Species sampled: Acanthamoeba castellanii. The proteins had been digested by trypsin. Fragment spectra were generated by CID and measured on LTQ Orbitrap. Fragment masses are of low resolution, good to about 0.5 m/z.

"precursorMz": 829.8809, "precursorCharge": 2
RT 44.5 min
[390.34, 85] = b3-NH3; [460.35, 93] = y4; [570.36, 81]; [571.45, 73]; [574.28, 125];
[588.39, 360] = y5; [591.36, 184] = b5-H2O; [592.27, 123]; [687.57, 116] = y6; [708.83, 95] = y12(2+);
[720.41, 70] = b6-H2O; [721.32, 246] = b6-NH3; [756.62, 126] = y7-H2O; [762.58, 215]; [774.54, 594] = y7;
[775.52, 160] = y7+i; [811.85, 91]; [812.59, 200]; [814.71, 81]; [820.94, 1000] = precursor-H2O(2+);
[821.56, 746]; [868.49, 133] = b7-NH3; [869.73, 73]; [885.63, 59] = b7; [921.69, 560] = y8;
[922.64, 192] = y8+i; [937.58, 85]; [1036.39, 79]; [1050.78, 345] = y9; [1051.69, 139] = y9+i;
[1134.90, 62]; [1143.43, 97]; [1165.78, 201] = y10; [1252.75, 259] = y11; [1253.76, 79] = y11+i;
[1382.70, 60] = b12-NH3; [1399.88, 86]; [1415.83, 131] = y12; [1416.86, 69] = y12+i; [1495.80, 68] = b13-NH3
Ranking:
- QDYSDEFSVQEALK: 99%
Molecular formula: C72H107N17O28; Error: +0.1 ppm; Share of listed intensity explained: 71%; Backbone bonds with an ion: 9 of 13; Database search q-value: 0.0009; Precursor neutral mass: 1657.747 Da